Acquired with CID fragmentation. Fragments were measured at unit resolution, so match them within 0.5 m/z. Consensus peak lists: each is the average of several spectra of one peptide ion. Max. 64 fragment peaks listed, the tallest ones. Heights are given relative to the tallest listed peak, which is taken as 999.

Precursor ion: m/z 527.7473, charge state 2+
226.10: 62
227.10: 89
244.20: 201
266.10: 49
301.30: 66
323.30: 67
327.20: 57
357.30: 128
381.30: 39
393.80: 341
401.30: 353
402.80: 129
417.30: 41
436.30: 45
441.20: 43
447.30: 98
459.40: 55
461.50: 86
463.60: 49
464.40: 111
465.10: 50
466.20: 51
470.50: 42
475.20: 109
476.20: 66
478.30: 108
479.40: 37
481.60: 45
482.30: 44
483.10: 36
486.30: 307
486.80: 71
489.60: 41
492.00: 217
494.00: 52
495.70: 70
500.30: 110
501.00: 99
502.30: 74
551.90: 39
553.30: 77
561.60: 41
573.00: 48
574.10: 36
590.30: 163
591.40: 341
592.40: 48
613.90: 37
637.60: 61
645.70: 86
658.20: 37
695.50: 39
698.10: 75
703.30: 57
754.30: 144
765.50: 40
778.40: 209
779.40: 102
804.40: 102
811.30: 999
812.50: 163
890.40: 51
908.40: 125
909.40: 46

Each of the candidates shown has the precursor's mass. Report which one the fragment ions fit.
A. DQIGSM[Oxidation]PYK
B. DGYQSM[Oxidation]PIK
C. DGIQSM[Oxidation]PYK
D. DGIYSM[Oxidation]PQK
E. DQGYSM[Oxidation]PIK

Which one? E, DQGYSM[Oxidation]PIK.

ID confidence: 0.99
Marked peaks: 811.30 (y7) | 591.40 (y5) | 778.40 (b7-NH3) | 244.20 (b2) | 754.30 (y6) | 357.30 (y3) | 908.40 (b8) | 464.40 (b4) | 779.40 (b7-NH3 isotope) | 447.30 (b4-NH3) | 227.10 (b2-NH3) | 461.50 (y8-H2O²⁺) | 301.30 (b3) | 226.10 (b2-H2O) | 890.40 (b8-H2O) | 592.40 (y5 isotope) | 909.40 (b8 isotope)